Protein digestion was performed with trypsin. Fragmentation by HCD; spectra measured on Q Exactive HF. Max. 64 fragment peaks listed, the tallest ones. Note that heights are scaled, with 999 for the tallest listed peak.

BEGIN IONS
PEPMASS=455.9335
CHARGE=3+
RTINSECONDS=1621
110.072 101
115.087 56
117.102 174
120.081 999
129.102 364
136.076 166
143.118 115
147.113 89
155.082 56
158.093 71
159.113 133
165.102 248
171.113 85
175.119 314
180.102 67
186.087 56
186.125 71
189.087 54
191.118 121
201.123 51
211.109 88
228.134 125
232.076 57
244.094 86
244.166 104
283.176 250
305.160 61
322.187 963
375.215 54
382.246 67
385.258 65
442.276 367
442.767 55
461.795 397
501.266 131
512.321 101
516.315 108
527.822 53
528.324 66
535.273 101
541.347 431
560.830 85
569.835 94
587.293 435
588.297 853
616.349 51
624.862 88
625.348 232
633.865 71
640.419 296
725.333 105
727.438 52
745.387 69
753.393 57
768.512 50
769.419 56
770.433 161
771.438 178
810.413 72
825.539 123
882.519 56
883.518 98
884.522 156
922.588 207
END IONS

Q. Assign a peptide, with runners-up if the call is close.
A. {"VQDTPGKVVGPIR": "99%"}

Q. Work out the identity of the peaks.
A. y1-NH3 = 158.093, y1 = 175.119, b2-NH3 = 211.109, b2 = 228.134, int. PGK = 283.176, int. PGKV = 382.246, y3 = 385.258, y4 = 442.276, y9^2+ = 461.795, y10^2+ = 512.321, y5 = 541.347, y11-H2O^2+ = 560.830, y11^2+ = 569.835, y12-H2O^2+ = 624.862, y12-NH3^2+ = 625.348, y12^2+ = 633.865, y6 = 640.419, y7 = 768.512, y8 = 825.539, y9 = 922.588

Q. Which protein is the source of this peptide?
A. Titin (Ttn, A2ASS6), residues 29837 to 29849.